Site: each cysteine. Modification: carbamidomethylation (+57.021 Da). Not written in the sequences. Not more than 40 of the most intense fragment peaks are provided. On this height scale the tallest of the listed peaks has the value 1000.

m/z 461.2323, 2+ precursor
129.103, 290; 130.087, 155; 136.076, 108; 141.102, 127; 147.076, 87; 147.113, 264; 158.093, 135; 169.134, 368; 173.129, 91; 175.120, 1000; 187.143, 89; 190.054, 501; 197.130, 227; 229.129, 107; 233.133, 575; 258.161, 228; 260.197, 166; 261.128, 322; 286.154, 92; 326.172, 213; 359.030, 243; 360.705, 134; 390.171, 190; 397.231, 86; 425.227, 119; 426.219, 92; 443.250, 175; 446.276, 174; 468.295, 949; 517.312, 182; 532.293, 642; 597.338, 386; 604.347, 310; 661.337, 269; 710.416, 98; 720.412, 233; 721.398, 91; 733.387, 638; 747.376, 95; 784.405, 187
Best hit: M[Oxidation]LEPIM[Oxidation]R, probability 95%
Modifications: oxidation on M1 and oxidation on M6
Calculated mass: 920.4460 Da
Mass error: +4.4 ppm
Matched intensity: 47%
Cleavages seen: 3 of 6
Measured neutral mass: 920.450 Da
Peak assignments: {"175.120": "y(1)+", "532.293": "y(4)+", "661.337": "y(5)+", "261.128": "b(2)+", "390.171": "b(3)+", "158.093": "y(1)-NH3+", "468.295": "y(4)-CH4SO+", "597.338": "y(5)-CH4SO+", "197.130": "b(2)-CH4SO+", "326.172": "b(3)-CH4SO+", "233.133": "a(2)+"}

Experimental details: The sample comes from Arabidopsis thaliana. Conditions of this sample: strain: Col-0; genotype: wild type; material: seedlings (cotyledons); treatment: none (no lincomycin); time: 6 days after sowing; extract: soluble protein fraction. The protease here was trypsin. Spectra were acquired on Q Exactive.